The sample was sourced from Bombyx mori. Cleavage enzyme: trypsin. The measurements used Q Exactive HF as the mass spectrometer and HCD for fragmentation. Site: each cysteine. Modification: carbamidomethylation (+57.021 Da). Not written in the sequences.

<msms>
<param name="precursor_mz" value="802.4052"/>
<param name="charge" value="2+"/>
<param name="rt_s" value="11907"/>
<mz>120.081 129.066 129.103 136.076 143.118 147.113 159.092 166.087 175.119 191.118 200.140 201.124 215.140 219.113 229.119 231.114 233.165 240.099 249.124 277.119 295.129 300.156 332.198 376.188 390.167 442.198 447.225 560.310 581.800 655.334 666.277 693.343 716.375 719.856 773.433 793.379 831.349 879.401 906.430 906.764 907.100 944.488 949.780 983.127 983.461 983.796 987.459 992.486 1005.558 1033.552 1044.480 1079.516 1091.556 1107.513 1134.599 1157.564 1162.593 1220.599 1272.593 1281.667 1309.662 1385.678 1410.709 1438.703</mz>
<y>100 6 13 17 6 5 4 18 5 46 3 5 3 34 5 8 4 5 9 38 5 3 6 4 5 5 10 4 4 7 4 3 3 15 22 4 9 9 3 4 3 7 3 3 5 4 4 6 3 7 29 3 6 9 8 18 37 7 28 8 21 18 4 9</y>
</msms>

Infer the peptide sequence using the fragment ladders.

The neutral mass calculated from the precursor m/z 802.4052 and charge 2+ is 1602.796 Da.

We read the y series from the C-terminus, starting from water plus a proton (19.018):
y1 166.087: +147.069 = F
y2 295.129: +129.042 = E
y3 442.198: +147.069 = F
y(n) 987.459: +545.261 = a gap, left open
y(n) 1044.480: +57.021 = G
y(n) 1157.564: +113.084 = L/I
y(n) 1272.593: +115.029 = D
y(n) 1385.678: +113.085 = L/I
Subtracting the last y ion from MH+: 218.13 = perhaps A + F (order unknown)

b ladder as read from the N-terminus, with a proton (1.007) as the base:
b2 219.113: +218.106 = perhaps A + F (order unknown)
b3 332.198: +113.085 = L/I
b4 447.225: +115.027 = D
b5 560.310: +113.085 = L/I
b7 773.433: +213.123 = perhaps G + R, or N + V (order unknown)
b9 1033.552: +260.119 = perhaps L/I + M(+15.99), or P + Y (order unknown)
b10 1162.593: +129.041 = E
b11 1309.662: +147.069 = F
b12 1438.703: +129.041 = E
Difference between MH+ less water and the last b ion: 147.09 = F

From b 773.433, y 987.459 and the neutral mass: 156.08 = R

These steps get as far as [218.106 Da]LDLGR[260.119 Da]EFEF, leaving the gaps open. Leu and Ile weigh the same, so both are written L.

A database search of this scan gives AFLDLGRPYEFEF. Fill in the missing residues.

AF accounts for the 218.106 gap (calc. 218.106).
PY accounts for the 260.119 gap (calc. 260.116).
Peptide mass: 1602.772 Da (calculated).

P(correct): 0.99
Ions assigned:
- y1, 166.09
- y2, 295.13
- y3, 442.20
- y7, 987.46
- y8, 1044.48
- y9, 1157.56
- y10, 1272.59
- y11, 1385.68
- y11 2+, 693.34
- b2, 219.11
- b3, 332.20
- b4, 447.23
- b5, 560.31
- b7, 773.43
- b9, 1033.55
- b10, 1162.59
- b10 2+, 581.80
- b11, 1309.66
- b11 2+, 655.33
- b12, 1438.70
- b12 2+, 719.86
- y2-H2O, 277.12
- a2, 191.12
- a9, 1005.56
- a10, 1134.60
- a11, 1281.67
- a12, 1410.71
- internal LD-CO, 201.12
- internal LD, 229.12
- internal FLD, 376.19
- internal PYE, 390.17
- internal PYEFE, 666.28
- F immonium, 120.08
- Y immonium, 136.08